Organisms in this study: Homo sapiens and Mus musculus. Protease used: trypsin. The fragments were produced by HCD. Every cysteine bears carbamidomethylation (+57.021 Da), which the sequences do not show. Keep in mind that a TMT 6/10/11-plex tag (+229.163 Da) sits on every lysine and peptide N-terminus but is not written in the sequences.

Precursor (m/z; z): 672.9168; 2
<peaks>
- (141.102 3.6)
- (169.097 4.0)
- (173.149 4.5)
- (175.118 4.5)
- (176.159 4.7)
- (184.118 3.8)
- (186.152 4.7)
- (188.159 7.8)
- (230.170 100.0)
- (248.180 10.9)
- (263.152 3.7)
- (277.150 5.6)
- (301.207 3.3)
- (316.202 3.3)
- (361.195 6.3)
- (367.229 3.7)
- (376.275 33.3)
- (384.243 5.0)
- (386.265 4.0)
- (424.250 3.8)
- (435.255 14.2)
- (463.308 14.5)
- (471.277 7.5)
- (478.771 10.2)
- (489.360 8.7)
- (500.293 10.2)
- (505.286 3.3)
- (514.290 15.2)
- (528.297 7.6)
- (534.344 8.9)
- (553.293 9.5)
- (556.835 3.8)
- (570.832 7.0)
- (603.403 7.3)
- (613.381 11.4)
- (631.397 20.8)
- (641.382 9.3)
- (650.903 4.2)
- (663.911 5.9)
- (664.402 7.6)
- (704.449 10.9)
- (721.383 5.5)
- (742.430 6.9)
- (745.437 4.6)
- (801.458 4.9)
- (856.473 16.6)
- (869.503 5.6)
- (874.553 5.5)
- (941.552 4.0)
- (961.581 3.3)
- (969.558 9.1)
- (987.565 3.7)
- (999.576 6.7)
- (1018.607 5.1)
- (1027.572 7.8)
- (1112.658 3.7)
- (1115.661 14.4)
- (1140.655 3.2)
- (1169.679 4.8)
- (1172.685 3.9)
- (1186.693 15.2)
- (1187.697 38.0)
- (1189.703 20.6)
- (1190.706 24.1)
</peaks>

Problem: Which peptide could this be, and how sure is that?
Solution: PGSGLTNIK [firm]

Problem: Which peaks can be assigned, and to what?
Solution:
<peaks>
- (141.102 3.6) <?>
- (169.097 4.0) <?>
- (173.149 4.5) <?>
- (175.118 4.5) <?>
- (176.159 4.7) <?>
- (184.118 3.8) <?>
- (186.152 4.7) <?>
- (188.159 7.8) <?>
- (230.170 100.0) <cleaved tag>
- (248.180 10.9) <?>
- (263.152 3.7) <?>
- (277.150 5.6) <?>
- (301.207 3.3) <?>
- (316.202 3.3) <?>
- (361.195 6.3) <?>
- (367.229 3.7) <?>
- (376.275 33.3) <y1>
- (384.243 5.0) <b2>
- (386.265 4.0) <?>
- (424.250 3.8) <?>
- (435.255 14.2) <?>
- (463.308 14.5) <?>
- (471.277 7.5) <b3>
- (478.771 10.2) <?>
- (489.360 8.7) <y2>
- (500.293 10.2) <?>
- (505.286 3.3) <?>
- (514.290 15.2) <?>
- (528.297 7.6) <b4>
- (534.344 8.9) <?>
- (553.293 9.5) <?>
- (556.835 3.8) <?>
- (570.832 7.0) <?>
- (603.403 7.3) <y3>
- (613.381 11.4) <?>
- (631.397 20.8) <?>
- (641.382 9.3) <b5>
- (650.903 4.2) <?>
- (663.911 5.9) <precursor-H2O++>
- (664.402 7.6) <precursor-NH3++>
- (704.449 10.9) <y4>
- (721.383 5.5) <?>
- (742.430 6.9) <b6>
- (745.437 4.6) <?>
- (801.458 4.9) <?>
- (856.473 16.6) <b7>
- (869.503 5.6) <?>
- (874.553 5.5) <y6>
- (941.552 4.0) <?>
- (961.581 3.3) <y7>
- (969.558 9.1) <b8>
- (987.565 3.7) <?>
- (999.576 6.7) <?>
- (1018.607 5.1) <y8>
- (1027.572 7.8) <?>
- (1112.658 3.7) <?>
- (1115.661 14.4) <?>
- (1140.655 3.2) <?>
- (1169.679 4.8) <?>
- (1172.685 3.9) <?>
- (1186.693 15.2) <?>
- (1187.697 38.0) <?>
- (1189.703 20.6) <?>
- (1190.706 24.1) <?>
</peaks>

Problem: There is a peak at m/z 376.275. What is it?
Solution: m/z 376.275 is labelled y1, which refers to the last residue (K), charge 1+.